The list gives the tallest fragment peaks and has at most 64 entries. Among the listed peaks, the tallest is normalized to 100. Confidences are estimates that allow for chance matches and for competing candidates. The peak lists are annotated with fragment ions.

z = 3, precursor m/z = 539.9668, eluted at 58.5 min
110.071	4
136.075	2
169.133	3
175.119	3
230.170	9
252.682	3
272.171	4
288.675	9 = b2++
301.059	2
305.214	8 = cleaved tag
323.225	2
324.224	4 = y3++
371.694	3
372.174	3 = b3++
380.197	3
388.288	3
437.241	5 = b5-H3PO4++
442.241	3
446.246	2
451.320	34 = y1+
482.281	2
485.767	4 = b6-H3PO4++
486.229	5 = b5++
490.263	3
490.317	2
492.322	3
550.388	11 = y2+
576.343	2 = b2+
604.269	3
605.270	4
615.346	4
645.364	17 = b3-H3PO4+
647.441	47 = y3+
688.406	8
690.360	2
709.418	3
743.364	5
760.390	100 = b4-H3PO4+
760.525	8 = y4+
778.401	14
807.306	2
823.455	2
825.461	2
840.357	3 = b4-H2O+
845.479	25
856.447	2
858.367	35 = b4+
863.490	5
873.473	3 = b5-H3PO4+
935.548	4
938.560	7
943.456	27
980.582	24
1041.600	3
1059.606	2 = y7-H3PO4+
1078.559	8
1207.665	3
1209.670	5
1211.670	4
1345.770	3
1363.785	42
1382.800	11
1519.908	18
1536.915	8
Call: (+304.21)-RDS(+79.97)DIPVK(+304.21) (very high)
Modifications: a TMTpro tag on the N-terminus, phosphorylation on S3 and a TMTpro tag on K8
Formula: C55[13C]14H119N14[15N]4O23P
Calculated mass: 1616.8784 Da
Mass error: +0.1 ppm
Matched intensity: 49%
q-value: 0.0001
From protein: PHD finger protein 13 (Phf13, Q8K2W6)
Protein positions: 121-128
Residues whose order the peaks leave open: R1-D2

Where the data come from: Sample: Mus musculus. Sample details: material: chondrocytes; extract: phosphopeptide enriched (Fe-NTA); fraction: 05. Protease used: trypsin. Data acquired on Orbitrap Fusion Lumos.